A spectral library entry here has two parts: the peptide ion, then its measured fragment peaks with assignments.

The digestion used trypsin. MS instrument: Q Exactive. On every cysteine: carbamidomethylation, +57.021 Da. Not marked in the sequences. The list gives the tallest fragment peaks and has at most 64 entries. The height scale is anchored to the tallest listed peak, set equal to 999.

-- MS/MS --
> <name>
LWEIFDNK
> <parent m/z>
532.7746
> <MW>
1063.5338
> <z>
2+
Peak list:
84.045   30 (Imm-E-18)
84.082   64 (Imm-K-17)
86.097   999 (Imm-L/I)
87.056   42 (Imm-N)
102.056   45 (Imm-E)
104.053   15
110.072   55
115.087   14
120.081   277 (Imm-F)
129.103   171 (y1-18)
130.065   61
130.087   37 (y1-17)
132.081   90
136.076   72
141.102   537
143.118   16
147.113   87 (y1)
155.082   14
159.092   149 (Imm-W)
159.113   158
169.097   13
170.060   37
173.129   39
175.119   33
185.165   85
187.087   136
187.108   44
197.129   35
199.181   65
201.124   25
204.445   28
204.451   87
204.461   20
204.465   15
204.469   13
215.139   52 (int EI-28)
216.102   12
225.043   16
226.119   41
227.154   12
227.176   28
233.165   30
239.095   12
243.134   42 (int EI)
244.129   51 (y2-17)
251.151   13
261.156   173 (y2)
263.102   34 (int FD)
272.176   190 (a2)
300.171   134 (b2)
312.156   12
316.129   33 (int WE)
376.184   72 (y3)
377.146   27 (int FDN)
378.130   15
506.226   12 (y4-17)
523.252   93 (y4)
636.336   69 (y5)
642.394   50
747.368   40 (y6-18)
765.379   109 (y6)
804.423   14
837.409   47
877.521   12
How sure: 99%

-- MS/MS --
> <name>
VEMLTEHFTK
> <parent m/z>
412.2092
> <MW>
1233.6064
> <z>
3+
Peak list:
86.097   999 (Imm-L/I)
101.071   21
102.056   223 (Imm-E)
104.053   300 (Imm-M)
104.108   23
110.072   188 (Imm-H)
120.081   235 (Imm-F)
129.066   21
129.102   217 (y1-18)
130.087   128 (y1-17)
136.076   66
143.118   24
147.113   170 (y1)
159.092   23
167.082   191
172.116   138
173.129   22
175.119   77
183.113   48
184.073   18
185.092   147
191.118   20
197.129   24 (int LT-18)
201.124   401 (a2)
204.050   81
204.057   122
204.061   54
204.066   25
204.070   22
214.101   20
215.085   41
215.139   24 (int LT)
217.137   375 (int ML-28)
226.119   23
229.119   159 (b2)
233.096   166 (int EM-28)
242.096   20
245.132   36 (int ML)
248.161   65 (y2)
249.098   23 (int EH-18)
257.139   19 (int HF-28)
261.090   69 (int EM)
261.156   46
267.109   19 (int EH)
285.134   107 (int HF)
304.331   42
328.082   20
368.157   119 (int TEH)
370.128   18
395.228   73 (y3)
451.267   60
490.241   129
502.299   87
515.225   54 (int TEHF)
532.289   118 (y4)
564.351   42
591.289   20
600.314   20
616.272   24
619.284   95
661.330   69 (y5)
744.369   23 (y6-18)
762.379   222 (y6)
875.462   101 (y7)
How sure: 99%

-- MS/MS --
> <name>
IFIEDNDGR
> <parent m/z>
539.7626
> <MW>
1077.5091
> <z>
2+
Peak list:
80.657   30
84.045   69 (Imm-E-18)
84.082   220
85.011   25
86.097   999 (Imm-L/I)
89.869   26
92.017   86
100.751   20
101.072   28
102.056   38 (Imm-E)
107.148   20
110.072   162
113.739   37
115.022   21
115.087   22
116.071   30
120.081   579 (Imm-F)
123.161   19
126.055   34
129.103   544
130.087   32
136.076   122
143.118   36
147.113   72
154.050   21
156.077   22
159.092   26
160.043   86
172.292   27
175.119   38 (y1)
178.054   112
187.144   23
189.087   115
199.181   95
200.140   19
204.842   85
204.848   170
206.154   123
207.114   26
210.026   92
222.803   19
226.083   20
232.141   140 (y2)
232.956   19
233.165   287 (a2)
235.108   22
240.638   23
261.160   126 (b2)
266.162   23
284.172   28
310.061   34
433.214   20
461.211   24 (y4)
574.333   22
576.239   23 (y5)
576.298   21
692.300   33
705.282   108 (y6)
729.507   19
818.366   170 (y7)
878.408   32
952.707   22
965.433   23 (y8)
990.987   22
How sure: 99%